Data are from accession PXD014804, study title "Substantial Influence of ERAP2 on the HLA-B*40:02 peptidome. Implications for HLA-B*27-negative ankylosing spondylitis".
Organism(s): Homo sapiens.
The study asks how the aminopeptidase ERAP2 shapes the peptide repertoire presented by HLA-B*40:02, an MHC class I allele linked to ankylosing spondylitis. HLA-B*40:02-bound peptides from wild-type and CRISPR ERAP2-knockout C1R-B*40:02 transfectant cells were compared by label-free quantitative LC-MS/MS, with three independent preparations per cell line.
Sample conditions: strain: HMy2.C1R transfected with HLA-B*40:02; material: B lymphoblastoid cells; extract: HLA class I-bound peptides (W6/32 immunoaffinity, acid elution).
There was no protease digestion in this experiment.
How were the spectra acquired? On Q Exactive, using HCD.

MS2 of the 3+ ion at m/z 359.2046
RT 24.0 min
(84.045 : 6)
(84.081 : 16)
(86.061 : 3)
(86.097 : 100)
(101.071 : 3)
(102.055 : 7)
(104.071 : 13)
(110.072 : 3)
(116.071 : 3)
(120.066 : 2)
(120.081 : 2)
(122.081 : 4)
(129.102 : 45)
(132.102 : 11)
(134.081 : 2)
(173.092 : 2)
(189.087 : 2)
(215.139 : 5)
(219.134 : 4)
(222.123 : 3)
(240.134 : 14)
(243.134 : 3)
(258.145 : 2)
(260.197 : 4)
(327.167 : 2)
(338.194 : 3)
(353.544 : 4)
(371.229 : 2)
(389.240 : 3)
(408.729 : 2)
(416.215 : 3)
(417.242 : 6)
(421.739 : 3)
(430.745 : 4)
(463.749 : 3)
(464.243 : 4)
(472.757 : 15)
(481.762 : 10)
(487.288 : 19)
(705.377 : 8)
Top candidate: IEKSTQEKL - 0.99
Modifications: none | Matched intensity: 65% | Source protein: Serine/threonine-protein kinase tousled-like 1 (TLK1, Q9UKI8) | Residues: 279-287
Ions assigned: 84.045 is immonium E-H2O, 84.081 is immonium K-NH3, 86.097 is immonium L/I, 101.071 is immonium Q, 102.055 is immonium E, 132.102 is y1, 189.087 is internal ST, 215.139 is a2, 240.134 is internal EK-H2O, 243.134 is b2, 258.145 is internal EK, 260.197 is y2, 371.229 is b3, 389.240 is y3, 408.729 is y7-NH3++, 417.242 is y7++, 463.749 is b8-H2O++, 464.243 is b8-NH3++, 472.757 is b8++, 481.762 is y8++, 705.377 is y6